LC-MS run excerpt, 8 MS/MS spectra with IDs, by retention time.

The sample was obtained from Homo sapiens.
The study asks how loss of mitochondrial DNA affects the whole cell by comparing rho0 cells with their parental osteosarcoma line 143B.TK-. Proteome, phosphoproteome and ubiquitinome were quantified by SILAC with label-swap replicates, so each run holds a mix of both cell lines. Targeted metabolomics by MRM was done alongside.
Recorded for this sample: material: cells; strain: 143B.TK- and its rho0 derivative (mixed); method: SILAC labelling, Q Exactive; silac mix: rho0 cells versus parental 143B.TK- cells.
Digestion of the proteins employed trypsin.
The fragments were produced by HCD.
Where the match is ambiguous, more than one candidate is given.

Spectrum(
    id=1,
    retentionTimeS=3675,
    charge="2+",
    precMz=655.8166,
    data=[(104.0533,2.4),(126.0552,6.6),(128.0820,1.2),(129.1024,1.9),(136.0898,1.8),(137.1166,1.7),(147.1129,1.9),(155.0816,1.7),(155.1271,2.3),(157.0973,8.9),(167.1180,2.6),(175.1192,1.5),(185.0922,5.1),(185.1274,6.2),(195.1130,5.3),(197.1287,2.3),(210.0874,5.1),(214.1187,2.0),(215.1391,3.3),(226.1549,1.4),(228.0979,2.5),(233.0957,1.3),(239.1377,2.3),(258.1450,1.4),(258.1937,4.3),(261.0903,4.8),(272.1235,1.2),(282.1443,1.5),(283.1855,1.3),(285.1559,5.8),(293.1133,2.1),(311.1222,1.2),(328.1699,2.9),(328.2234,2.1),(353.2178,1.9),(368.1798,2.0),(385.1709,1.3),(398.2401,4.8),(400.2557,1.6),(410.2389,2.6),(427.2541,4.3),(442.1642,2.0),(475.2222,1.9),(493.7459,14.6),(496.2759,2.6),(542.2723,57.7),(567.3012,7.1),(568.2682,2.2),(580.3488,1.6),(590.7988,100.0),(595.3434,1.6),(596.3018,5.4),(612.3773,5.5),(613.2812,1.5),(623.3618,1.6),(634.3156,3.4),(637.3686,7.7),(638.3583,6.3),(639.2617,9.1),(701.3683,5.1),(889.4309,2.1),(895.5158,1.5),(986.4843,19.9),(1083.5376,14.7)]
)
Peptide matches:
1. (+43.01)-SPPPGMGLNQNR | 99%
Backbone bonds with an ion: 6 of 11
Assigned peaks:
immonium M	104.0533
int(PG)	155.0816
int(PP-CO)	167.1180
y1	175.1192
int(PP)	195.1130
b2-H2O	210.0874
b2	228.0979
int(GLN)	285.1559
y9++	493.7459
y10++	542.2723
y11++	590.7988
y6	701.3683
y8	889.4309
y9	986.4843
y10	1083.5376

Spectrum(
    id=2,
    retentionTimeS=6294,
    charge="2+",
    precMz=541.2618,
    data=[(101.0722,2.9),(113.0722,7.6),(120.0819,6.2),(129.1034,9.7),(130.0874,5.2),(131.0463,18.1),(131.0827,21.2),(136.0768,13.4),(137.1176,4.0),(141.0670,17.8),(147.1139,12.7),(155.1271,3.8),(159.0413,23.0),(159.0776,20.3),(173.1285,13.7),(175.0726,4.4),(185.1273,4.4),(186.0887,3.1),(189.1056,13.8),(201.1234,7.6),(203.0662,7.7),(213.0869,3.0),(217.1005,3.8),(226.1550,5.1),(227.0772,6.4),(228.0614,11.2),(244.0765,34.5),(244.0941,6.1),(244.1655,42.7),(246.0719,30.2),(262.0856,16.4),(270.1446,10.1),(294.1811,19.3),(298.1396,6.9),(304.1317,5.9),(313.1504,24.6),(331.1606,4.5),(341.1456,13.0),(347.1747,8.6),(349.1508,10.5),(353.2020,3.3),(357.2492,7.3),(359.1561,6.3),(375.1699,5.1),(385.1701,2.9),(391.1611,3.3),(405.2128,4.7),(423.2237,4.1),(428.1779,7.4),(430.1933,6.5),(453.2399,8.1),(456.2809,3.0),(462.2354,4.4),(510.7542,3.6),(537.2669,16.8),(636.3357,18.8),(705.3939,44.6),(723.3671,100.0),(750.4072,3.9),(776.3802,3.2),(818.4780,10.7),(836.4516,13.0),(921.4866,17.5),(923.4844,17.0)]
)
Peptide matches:
1. (+43.01)-DSLSVNEFK | 99%
Backbone bonds with an ion: 8 of 8
Assigned peaks:
immonium F	120.0819
y1-H2O	129.1034
y1-NH3	130.0874
a1	131.0463
y1	147.1139
b1	159.0413
int(SL-CO)	173.1285
int(SL)	201.1234
b2-H2O	228.0614
int(NE)	244.0941
b2	246.0719
y2	294.1811
a3	331.1606
b3-H2O	341.1456
b3	359.1561
int(NEF)	391.1611
y3-H2O	405.2128
y3	423.2237
b4-H2O	428.1779
int(SVNE)	430.1933
y8-H2O++	453.2399
y4	537.2669
y5	636.3357
y6	723.3671
y7	836.4516
y8	923.4844

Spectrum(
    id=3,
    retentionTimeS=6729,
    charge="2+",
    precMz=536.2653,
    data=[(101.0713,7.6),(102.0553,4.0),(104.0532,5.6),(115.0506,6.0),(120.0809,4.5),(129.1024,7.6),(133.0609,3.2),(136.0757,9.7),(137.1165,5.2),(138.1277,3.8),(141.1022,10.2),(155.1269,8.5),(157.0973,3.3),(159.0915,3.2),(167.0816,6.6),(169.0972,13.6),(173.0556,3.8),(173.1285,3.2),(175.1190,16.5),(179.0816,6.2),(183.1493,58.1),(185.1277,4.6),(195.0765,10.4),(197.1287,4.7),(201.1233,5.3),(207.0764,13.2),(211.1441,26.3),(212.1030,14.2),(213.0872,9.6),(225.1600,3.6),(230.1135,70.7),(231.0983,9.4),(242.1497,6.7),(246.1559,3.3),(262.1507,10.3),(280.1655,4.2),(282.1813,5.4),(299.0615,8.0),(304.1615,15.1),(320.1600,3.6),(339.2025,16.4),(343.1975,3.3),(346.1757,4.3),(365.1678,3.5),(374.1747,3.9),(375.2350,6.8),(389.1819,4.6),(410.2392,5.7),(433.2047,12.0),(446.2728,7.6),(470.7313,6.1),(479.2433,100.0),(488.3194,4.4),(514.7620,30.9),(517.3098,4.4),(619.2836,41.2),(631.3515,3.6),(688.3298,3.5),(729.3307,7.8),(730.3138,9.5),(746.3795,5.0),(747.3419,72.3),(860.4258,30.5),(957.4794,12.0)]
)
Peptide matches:
1. (+43.01)-APIQWEER | 99%
Backbone bonds with an ion: 7 of 7
Assigned peaks:
immonium Q	101.0713
immonium E	102.0553
b1	115.0506
immonium W	159.0915
y1	175.1190
int(PI-CO)	183.1493
int(PI)	211.1441
b2	212.1030
int(IQ)	242.1497
y2	304.1615
int(PIQ)	339.2025
y5-H2O++	365.1678
y5++	374.1747
y3	433.2047
y7-NH3++	470.7313
y7++	479.2433
y4	619.2836
y5-H2O	729.3307
y5-NH3	730.3138
y5	747.3419
y6	860.4258
y7	957.4794

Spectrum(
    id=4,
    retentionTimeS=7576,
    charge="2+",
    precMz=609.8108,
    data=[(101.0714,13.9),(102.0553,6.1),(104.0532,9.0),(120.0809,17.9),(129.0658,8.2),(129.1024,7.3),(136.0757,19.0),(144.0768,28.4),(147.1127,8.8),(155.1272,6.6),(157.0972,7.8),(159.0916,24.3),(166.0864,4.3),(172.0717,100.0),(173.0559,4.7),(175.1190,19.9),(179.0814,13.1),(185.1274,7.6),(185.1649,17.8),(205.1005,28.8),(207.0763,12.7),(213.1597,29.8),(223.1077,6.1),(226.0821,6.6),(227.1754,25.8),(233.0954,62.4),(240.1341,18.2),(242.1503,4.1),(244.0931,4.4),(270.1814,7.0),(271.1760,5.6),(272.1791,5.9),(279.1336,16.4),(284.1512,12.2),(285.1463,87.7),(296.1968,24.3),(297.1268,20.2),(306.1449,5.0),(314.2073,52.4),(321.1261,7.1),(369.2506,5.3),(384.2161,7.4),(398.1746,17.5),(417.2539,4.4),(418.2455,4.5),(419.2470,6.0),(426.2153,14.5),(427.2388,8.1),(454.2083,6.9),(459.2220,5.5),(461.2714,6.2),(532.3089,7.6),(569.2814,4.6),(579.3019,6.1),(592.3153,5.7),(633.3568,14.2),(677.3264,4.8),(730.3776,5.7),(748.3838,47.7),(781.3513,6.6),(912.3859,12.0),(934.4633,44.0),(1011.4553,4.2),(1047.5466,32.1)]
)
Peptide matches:
1. (+43.01)-QLWDTANTVK | 99%
Backbone bonds with an ion: 7 of 9
Assigned peaks:
immonium Q	101.0714
y1-H2O	129.1024
a1	144.0768
y1	147.1127
immonium W	159.0916
b1	172.0717
b3-NH3	454.2083
y8-NH3++	459.2220
y4	461.2714
y5	532.3089
y6	633.3568
y7-H2O	730.3776
y7	748.3838
y8	934.4633
y9	1047.5466

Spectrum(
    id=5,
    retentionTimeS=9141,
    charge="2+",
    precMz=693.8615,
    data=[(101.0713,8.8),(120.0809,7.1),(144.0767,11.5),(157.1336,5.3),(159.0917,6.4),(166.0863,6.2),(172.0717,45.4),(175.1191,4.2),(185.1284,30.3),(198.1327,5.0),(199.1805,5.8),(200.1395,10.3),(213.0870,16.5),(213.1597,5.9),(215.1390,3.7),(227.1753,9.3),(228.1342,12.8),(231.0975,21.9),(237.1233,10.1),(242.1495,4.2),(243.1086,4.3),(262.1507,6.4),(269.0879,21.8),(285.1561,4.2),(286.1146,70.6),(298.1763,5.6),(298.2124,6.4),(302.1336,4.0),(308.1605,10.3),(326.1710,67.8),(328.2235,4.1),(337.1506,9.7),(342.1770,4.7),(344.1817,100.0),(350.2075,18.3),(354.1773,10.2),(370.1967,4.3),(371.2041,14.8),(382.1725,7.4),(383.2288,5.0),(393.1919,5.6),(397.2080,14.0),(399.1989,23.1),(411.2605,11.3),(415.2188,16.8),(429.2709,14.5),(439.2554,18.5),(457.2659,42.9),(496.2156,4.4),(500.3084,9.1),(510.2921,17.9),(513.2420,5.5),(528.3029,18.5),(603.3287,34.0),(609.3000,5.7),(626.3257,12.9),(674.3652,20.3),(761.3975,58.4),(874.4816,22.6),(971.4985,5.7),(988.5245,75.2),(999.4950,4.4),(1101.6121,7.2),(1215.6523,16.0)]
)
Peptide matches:
1. (+43.01)-QNINLSAPIMSR | 99%
Backbone bonds with an ion: 10 of 11
Assigned peaks:
immonium Q	101.0713
a1	144.0767
b1	172.0717
y1	175.1191
int(NI-CO)	200.1395
int(NI)	228.1342
y2	262.1507
b2-NH3	269.0879
b2	286.1146
int(NIN)	342.1770
a3	371.2041
b3-NH3	382.1725
y3	393.1919
b3	399.1989
b4-NH3	496.2156
b4	513.2420
y5	603.3287
b5-NH3	609.3000
b5	626.3257
y6	674.3652
y7	761.3975
y8	874.4816
y9-NH3	971.4985
y9	988.5245
y10	1101.6121
y11	1215.6523

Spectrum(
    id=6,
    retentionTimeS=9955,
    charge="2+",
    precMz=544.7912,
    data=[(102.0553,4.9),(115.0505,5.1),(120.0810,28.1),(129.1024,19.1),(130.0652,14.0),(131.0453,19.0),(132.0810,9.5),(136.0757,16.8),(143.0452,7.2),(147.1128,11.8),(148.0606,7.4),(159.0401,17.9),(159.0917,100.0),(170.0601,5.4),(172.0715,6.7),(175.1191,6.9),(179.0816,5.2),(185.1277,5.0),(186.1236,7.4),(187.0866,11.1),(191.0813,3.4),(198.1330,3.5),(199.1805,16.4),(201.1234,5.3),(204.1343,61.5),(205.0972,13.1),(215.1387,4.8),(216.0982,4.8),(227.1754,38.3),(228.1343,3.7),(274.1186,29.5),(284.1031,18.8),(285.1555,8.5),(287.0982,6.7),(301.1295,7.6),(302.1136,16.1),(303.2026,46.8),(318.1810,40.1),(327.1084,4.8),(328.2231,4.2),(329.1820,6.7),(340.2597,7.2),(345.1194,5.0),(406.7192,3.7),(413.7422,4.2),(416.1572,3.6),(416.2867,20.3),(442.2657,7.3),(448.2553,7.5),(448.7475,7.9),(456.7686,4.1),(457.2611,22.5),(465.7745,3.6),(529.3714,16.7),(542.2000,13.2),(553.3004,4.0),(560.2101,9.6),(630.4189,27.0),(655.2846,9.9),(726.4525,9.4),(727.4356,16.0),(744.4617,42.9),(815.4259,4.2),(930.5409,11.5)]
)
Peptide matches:
1. (+43.01)-DWNTLIVGK | 99%
Backbone bonds with an ion: 8 of 8
Assigned peaks:
y1-H2O	129.1024
a1	131.0453
y1	147.1128
b1	159.0401
immonium W	159.0917
y2-H2O	186.1236
int(LI-CO)	199.1805
y2	204.1343
int(TL)	215.1387
int(NT)	216.0982
int(LI)	227.1754
int(WN)	301.1295
y3	303.2026
b2-H2O	327.1084
int(TLI)	328.2231
int(NTL)	329.1820
b2	345.1194
y4	416.2867
int(NTLI)	442.2657
y8-H2O++	456.7686
y8-NH3++	457.2611
y8++	465.7745
y5	529.3714
b4-H2O	542.2000
b4	560.2101
y6	630.4189
b5-H2O	655.2846
y7-H2O	726.4525
y7-NH3	727.4356
y7	744.4617
y8	930.5409

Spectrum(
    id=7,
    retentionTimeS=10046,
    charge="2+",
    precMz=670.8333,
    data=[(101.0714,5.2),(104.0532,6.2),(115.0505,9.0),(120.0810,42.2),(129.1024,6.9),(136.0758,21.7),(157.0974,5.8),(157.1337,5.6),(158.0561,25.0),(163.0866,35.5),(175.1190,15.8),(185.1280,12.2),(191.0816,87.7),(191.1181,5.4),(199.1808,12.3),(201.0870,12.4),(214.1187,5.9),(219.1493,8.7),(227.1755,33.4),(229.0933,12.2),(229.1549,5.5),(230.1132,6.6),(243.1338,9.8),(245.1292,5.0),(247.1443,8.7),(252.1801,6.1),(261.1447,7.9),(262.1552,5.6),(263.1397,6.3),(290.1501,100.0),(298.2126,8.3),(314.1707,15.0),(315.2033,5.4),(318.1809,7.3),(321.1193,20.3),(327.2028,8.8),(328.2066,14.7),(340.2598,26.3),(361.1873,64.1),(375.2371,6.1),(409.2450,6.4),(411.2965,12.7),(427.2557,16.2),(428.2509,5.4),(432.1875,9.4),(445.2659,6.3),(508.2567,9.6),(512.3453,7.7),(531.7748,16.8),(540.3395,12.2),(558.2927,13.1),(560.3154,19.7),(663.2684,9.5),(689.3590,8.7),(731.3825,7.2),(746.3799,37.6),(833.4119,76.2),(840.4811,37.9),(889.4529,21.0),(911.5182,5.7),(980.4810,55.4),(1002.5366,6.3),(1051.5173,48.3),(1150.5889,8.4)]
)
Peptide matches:
1. (+43.01)-FVAFSGEGQSLR | 99%
Backbone bonds with an ion: 9 of 11
Assigned peaks:
immonium Q	101.0714
immonium F	120.0810
a1	163.0866
y1	175.1190
b1	191.0816
a2	262.1552
b2	290.1501
int(VAF)	318.1809
b3	361.1873
y3	375.2371
b4	508.2567
y5	560.3154
y6	689.3590
y7	746.3799
y8	833.4119
y9	980.4810
y10	1051.5173
y11	1150.5889

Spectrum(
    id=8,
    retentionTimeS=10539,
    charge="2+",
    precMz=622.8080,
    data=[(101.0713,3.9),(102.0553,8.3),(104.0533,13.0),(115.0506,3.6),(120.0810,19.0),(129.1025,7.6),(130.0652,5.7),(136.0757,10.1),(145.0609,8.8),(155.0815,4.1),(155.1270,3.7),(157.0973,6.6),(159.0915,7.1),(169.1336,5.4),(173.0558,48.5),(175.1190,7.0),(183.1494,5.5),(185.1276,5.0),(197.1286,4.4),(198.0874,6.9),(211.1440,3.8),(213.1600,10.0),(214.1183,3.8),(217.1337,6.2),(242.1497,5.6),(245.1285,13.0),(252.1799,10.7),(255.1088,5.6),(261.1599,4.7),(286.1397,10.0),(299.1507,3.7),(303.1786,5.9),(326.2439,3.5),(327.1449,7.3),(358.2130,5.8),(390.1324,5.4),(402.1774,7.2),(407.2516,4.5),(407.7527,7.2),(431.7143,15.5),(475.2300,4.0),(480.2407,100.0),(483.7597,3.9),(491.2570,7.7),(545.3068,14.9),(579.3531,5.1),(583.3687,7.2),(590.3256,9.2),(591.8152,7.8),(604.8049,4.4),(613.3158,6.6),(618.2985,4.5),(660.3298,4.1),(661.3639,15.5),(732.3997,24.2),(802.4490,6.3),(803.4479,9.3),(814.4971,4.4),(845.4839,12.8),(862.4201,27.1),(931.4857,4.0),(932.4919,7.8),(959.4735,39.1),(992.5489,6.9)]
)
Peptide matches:
1. (+43.01)-ELPPFWEQR | 99%
Backbone bonds with an ion: 7 of 8
Assigned peaks:
immonium Q	101.0713
immonium E	102.0553
immonium F	120.0810
a1	145.0609
immonium W	159.0915
b1	173.0558
y1	175.1190
int(LP-CO)	183.1494
int(LP)	211.1440
int(PF-CO)	217.1337
int(PF)	245.1285
b2	286.1397
y2	303.1786
y6++	431.7143
b4	480.2407
y4	618.2985
y6	862.4201
y7	959.4735